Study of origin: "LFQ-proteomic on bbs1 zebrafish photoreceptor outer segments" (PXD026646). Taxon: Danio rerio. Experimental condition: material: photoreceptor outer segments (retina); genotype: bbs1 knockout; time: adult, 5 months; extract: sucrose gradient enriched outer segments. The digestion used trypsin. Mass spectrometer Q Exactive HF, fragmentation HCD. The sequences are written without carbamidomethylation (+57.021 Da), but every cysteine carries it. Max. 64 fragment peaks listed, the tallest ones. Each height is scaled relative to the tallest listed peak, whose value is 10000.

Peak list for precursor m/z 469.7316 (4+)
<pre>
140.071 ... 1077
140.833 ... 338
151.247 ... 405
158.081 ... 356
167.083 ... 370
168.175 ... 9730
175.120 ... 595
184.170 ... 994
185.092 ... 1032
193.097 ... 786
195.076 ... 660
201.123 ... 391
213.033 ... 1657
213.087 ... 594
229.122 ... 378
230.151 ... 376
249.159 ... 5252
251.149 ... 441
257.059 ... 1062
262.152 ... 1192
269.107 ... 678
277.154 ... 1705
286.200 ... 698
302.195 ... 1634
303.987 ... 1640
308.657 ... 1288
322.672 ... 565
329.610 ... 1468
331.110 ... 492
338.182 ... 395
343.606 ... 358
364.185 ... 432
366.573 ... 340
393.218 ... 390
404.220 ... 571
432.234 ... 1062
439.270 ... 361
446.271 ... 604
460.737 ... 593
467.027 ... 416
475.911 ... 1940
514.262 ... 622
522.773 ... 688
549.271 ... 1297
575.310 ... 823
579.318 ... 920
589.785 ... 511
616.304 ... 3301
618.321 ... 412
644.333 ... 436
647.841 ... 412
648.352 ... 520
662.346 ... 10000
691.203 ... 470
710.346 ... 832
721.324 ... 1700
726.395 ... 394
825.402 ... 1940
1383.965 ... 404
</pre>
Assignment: ETGYMHIQATKPDTAGR
Match probability: 99%
Modifications: none | Formula: C79H126N24O27S | Theoretical neutral mass: 1874.8945 Da | Explained intensity: 20% | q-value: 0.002 | Protein: Epoxide hydrolase (ephx1, Q7ZVB4)
Marked peaks:
- y1, 175.120
- b2-H2O, 213.087
- y6++, 308.657
- y7-NH3++, 364.185
- y4, 404.220
- y12+++, 432.234
- y13+++, 475.911
- y10-NH3++, 514.262
- y10++, 522.773
- y15+++, 549.271
- y11++, 579.318
- y6, 616.304
- y12++, 647.841
- y7-H2O, 726.395